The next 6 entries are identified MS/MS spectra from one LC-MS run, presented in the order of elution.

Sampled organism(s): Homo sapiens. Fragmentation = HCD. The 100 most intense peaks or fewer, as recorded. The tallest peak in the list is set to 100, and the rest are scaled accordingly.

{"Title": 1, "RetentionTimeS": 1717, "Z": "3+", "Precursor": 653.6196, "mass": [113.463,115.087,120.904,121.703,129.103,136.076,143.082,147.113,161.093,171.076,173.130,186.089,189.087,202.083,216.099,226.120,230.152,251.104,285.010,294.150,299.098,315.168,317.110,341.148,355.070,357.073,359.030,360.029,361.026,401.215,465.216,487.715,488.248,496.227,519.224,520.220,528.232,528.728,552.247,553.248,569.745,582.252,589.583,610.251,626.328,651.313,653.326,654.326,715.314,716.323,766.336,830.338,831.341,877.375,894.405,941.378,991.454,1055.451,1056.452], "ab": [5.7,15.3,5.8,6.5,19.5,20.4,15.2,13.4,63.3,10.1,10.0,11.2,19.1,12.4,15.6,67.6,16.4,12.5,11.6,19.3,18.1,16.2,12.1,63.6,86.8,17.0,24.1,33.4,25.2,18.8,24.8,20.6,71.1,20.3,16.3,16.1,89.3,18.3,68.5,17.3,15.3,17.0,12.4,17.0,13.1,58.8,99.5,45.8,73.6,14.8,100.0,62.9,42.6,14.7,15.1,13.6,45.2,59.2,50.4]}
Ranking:
1. TSDNSIANTPQDYSGNM(+15.99)K [highly likely]
Calculated monoisotopic mass: 1957.8323 Da
Bonds covered: 8 of 17
Identified fragments:
766.34,y7-CH4SO
528.23,y9++
715.31,y6
488.25,y5-CH4SO
552.25,y5
341.15,int PQD
161.09,a2
830.34,y7
1055.45,y9
651.31,y6-CH4SO
1056.45,y9 M+1
991.45,y9-CH4SO
831.34,y7 M+1
465.22,y4
136.08,Imm-Y
496.23,y9-CH4SO++
129.10,y1-H2O
294.15,y2
189.09,b2
401.22,y4-CH4SO
299.10,int SDN-H2O
553.25,y5 M+1
230.15,y2-CH4SO
519.22,y9-H2O++
315.17,int NSI
569.75,y10-H2O++
894.41,y8-CH4SO
716.32,y6 M+1
877.38,y16-NH3++
941.38,y8-NH3
147.11,y1
317.11,int SDN
171.08,b2-H2O

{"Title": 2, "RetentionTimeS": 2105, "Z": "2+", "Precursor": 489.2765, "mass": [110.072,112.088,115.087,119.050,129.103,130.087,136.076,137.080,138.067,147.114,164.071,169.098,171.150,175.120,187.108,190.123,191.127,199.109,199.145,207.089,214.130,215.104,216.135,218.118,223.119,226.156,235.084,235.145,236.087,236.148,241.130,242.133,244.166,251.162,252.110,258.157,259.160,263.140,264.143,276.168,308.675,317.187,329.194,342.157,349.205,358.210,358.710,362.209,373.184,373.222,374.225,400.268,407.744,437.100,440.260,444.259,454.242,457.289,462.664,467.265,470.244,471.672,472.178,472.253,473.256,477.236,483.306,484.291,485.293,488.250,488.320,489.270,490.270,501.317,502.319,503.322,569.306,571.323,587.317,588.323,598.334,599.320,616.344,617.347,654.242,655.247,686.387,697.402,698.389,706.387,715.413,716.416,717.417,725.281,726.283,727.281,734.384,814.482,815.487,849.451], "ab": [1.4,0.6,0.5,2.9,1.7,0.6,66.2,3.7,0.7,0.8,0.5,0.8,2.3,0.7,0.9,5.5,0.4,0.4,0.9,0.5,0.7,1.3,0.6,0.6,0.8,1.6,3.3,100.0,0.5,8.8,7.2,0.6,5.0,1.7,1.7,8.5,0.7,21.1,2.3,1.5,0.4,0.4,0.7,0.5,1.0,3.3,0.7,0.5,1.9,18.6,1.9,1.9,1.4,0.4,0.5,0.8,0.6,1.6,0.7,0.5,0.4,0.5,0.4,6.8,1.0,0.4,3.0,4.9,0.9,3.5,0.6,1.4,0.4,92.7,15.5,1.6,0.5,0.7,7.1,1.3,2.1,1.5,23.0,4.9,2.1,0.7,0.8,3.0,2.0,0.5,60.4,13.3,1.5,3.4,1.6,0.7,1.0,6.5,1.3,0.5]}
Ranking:
1. YVVDTRPK [almost certain]
Calculated monoisotopic mass: 976.5342 Da
Bonds covered: 7 of 7
Identified fragments:
235.15,a2
501.32,y4
136.08,Imm-Y
715.41,y6
616.34,y5
263.14,b2
502.32,y4 M+1
716.42,y6 M+1
236.15,a2 M+1
258.16,int TR
472.25,int VDTR
814.48,y7
244.17,y2
484.29,y4-NH3
617.35,y5 M+1
137.08,Imm-Y M+1
358.21,y6++
483.31,y4-H2O
697.40,y6-H2O
264.14,b2 M+1
171.15,int VV-CO
598.33,y5-H2O
698.39,y6-NH3
373.18,int DTR
400.27,y3
129.10,y1-H2O
251.16,y4++
226.16,y2-H2O
503.32,y4 M+2
717.42,y6 M+2
599.32,y5-NH3
407.74,y7++
815.49,y7 M+1
215.10,int VD
473.26,int VDTR M+1
734.38,b6
349.21,y6-H2O++
199.15,int VV
187.11,int VD-CO
485.29,y4-NH3 M+1
147.11,y1
259.16,int TR M+1
358.71,y6++ M+1
130.09,y1-NH3
112.09,Imm-R-NH3
362.21,b3
706.39,a6
477.24,b4
308.68,y5++

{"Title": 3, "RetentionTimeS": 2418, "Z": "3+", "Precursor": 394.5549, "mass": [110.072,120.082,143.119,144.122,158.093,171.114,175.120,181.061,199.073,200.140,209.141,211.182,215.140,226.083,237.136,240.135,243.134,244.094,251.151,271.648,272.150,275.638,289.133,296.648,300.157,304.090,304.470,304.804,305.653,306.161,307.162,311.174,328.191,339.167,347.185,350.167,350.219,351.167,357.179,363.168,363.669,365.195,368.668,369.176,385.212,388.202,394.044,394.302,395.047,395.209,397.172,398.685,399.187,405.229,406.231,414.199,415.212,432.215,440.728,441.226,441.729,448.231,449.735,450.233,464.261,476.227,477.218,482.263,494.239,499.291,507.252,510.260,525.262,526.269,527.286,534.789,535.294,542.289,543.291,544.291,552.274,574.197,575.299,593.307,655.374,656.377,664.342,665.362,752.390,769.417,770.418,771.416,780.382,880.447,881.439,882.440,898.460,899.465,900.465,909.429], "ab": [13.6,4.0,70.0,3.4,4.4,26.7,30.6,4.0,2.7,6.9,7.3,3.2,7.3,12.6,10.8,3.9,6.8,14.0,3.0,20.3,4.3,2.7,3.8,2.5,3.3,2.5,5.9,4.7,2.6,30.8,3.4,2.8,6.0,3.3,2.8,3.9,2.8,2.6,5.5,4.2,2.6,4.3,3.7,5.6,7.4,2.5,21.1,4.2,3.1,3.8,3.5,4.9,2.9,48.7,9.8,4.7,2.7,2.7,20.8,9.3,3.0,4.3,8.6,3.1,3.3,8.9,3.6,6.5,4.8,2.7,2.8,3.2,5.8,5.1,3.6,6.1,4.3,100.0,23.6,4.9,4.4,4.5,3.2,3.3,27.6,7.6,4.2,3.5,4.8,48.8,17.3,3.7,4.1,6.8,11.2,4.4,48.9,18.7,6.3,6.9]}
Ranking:
1. IGIENIHVMR [almost certain]
Calculated monoisotopic mass: 1180.6387 Da
Bonds covered: 9 of 9
Identified fragments:
542.29,y4
143.12,a2
898.46,y7
769.42,y6
405.23,y3
306.16,y2
175.12,y1
655.37,y5
171.11,b2
543.29,y4 M+1
440.73,y7-H2O++
271.65,y4++
899.47,y7 M+1
770.42,y6 M+1
244.09,int EN
110.07,Imm-H
226.08,int EN-H2O
881.44,y7-NH3
237.14,int HV
406.23,y3 M+1
441.23,y7-H2O++ M+1
449.74,y7++
656.38,y5 M+1
385.21,y6++
209.14,int HV-CO
215.14,int IE-CO
880.45,y7-H2O
243.13,int IE
900.47,y7 M+2
534.79,y9++
328.19,y5++
525.26,y4-NH3
357.18,int IEN
544.29,y4 M+2
494.24,int ENIH
752.39,y6-NH3
414.20,int GIEN
158.09,y1-NH3
882.44,y7-NH3 M+1
535.29,y9++ M+1
365.20,int NIH
272.15,y4++ M+1
289.13,y2-NH3
771.42,y6 M+2
527.29,b5
144.12,a2 M+1
307.16,y2 M+1
300.16,y7+++
464.26,int NIHV
339.17,int IEN-H2O
510.26,b5-NH3
450.23,y7++ M+1
441.73,y7-H2O++ M+2
251.15,int IH
350.22,int IHV
499.29,a5
388.20,y3-NH3

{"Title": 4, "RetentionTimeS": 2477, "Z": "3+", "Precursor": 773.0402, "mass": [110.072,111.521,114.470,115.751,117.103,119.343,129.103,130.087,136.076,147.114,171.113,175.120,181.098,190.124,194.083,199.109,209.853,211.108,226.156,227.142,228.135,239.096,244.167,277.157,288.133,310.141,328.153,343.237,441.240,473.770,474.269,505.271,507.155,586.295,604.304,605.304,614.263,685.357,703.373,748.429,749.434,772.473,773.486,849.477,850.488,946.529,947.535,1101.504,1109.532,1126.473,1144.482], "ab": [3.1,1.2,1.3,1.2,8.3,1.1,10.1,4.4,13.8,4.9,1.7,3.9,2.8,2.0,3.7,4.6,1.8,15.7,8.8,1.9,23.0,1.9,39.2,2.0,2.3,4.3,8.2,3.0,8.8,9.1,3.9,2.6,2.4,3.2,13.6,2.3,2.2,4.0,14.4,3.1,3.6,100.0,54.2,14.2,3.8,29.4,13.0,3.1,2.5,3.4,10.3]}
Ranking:
1. (+42.01)-NRDYRVC(+57.02)DSYPTELYVPK [highly likely]
Calculated monoisotopic mass: 2316.0845 Da
Bonds covered: 6 of 17
Identified fragments:
244.17,y2
946.53,y8
703.37,int PTELYV
849.48,y7
136.08,Imm-Y
604.30,int PTELY
947.54,y8 M+1
129.10,y1-H2O
473.77,y8++
226.16,y2-H2O
441.24,int PTEL
328.15,int PTE
147.11,y1
130.09,y1-NH3
310.14,int PTE-H2O
474.27,y8++ M+1
850.49,y7 M+1
748.43,y6
343.24,y3
505.27,int ELYV
605.30,int PTELY M+1
227.14,y2-NH3

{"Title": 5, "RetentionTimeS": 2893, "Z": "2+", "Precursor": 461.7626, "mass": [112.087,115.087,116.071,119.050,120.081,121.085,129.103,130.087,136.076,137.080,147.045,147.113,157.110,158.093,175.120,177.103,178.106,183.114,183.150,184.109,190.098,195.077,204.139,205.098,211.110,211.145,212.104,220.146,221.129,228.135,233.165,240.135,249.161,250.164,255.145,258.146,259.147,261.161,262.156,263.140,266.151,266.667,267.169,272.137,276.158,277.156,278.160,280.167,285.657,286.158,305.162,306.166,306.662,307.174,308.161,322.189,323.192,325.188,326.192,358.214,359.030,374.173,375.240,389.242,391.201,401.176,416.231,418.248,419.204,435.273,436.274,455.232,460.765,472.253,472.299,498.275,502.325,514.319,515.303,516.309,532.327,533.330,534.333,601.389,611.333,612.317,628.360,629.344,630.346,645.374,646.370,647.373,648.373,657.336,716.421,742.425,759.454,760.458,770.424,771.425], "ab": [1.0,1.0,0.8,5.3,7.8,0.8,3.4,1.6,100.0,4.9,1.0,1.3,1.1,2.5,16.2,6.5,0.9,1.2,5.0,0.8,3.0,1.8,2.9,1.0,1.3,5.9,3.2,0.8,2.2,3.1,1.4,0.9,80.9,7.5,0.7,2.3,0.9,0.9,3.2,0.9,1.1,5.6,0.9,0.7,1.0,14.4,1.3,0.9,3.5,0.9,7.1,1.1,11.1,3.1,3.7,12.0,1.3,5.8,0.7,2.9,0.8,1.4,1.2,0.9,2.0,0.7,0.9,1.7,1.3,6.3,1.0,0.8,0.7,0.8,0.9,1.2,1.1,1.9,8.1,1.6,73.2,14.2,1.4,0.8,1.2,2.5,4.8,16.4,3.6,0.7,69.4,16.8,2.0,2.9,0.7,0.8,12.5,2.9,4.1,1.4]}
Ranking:
1. YLNPLFR [almost certain]
Calculated monoisotopic mass: 921.5072 Da
Bonds covered: 6 of 6
Identified fragments:
136.08,Imm-Y
249.16,a2
532.33,y4
646.37,y5
647.37,y5 M+1
629.34,y5-NH3
175.12,y1
277.16,b2
533.33,y4 M+1
759.45,y6
322.19,y2
515.30,y4-NH3
120.08,Imm-F
250.16,a2 M+1
305.16,y2-NH3
435.27,y3
211.15,int PL
325.19,int LNP
266.67,y4++
183.15,int PL-CO
137.08,Imm-Y M+1
630.35,y5-NH3 M+1
212.10,int NP
228.14,int LN
358.21,int PLF
760.46,y6 M+1
158.09,y1-NH3
648.37,y5 M+2
391.20,b3
514.32,y4-H2O
418.25,y3-NH3
516.31,y4-NH3 M+1
374.17,b3-NH3
233.17,int LF-CO
534.33,y4 M+2
323.19,y2 M+1
278.16,b2 M+1
306.17,y2-NH3 M+1
157.11,y1-H2O
112.09,Imm-R-NH3
436.27,y3 M+1
267.17,y4++ M+1
261.16,int LF
184.11,int NP-CO
121.09,Imm-F M+1
742.43,y6-NH3
326.19,int LNP M+1

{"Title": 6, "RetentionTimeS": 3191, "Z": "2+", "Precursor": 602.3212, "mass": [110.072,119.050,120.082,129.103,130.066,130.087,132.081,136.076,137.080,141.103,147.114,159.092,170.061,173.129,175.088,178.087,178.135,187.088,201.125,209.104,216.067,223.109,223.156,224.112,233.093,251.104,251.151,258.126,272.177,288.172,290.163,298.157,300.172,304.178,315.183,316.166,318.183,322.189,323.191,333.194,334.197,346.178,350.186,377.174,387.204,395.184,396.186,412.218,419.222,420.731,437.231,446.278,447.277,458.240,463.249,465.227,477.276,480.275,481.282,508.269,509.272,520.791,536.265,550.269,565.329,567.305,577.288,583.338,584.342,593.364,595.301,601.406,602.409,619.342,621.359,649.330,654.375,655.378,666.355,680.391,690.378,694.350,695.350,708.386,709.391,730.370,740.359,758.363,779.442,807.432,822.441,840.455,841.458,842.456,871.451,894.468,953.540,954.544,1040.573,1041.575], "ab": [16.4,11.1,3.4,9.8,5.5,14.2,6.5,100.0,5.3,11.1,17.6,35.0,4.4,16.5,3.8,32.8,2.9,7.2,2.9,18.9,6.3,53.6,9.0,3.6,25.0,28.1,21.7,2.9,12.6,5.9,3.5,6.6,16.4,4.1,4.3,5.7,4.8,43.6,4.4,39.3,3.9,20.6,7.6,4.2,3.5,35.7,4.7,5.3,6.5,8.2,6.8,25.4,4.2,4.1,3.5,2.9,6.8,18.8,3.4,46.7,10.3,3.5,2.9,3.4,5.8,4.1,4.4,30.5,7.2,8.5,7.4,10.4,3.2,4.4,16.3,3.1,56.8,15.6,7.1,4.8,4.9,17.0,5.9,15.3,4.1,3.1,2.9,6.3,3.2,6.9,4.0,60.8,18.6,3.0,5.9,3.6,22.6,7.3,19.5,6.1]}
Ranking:
1. YSLWAHLWK [almost certain]
Calculated monoisotopic mass: 1202.6237 Da
Bonds covered: 8 of 8
Identified fragments:
136.08,Imm-Y
840.46,y6
654.38,y5
223.11,a2
508.27,int LWAH
322.19,int AHL
333.19,y2
395.18,int WAH
159.09,Imm-W
583.34,y4
251.10,b2
446.28,y3
233.09,b2-H2O
953.54,y7
251.15,int HL
346.18,b3-H2O
1040.57,y8
209.10,int AH
841.46,y6 M+1
147.11,y1
173.13,int SL-CO
300.17,int LW
110.07,Imm-H
655.38,y5 M+1
130.09,y1-NH3
272.18,int LW-CO
509.27,int LWAH M+1
129.10,y1-H2O
223.16,int HL-CO
420.73,y6++
954.54,y7 M+1
584.34,y4 M+1
477.28,y7++
437.23,int HLW
758.36,b6
1041.58,y8 M+1
871.45,b7
565.33,y4-H2O
316.17,y2-NH3
137.08,Imm-Y M+1
412.22,y6-NH3++
396.19,int WAH M+1
323.19,int AHL M+1
315.18,y2-H2O
447.28,y3 M+1
458.24,int SLWA
334.20,y2 M+1
224.11,a2 M+1
520.79,y8++
387.20,int SLW
550.27,b4
730.37,a6
842.46,y6 M+2
258.13,int WA
201.13,int SL
740.36,b6-H2O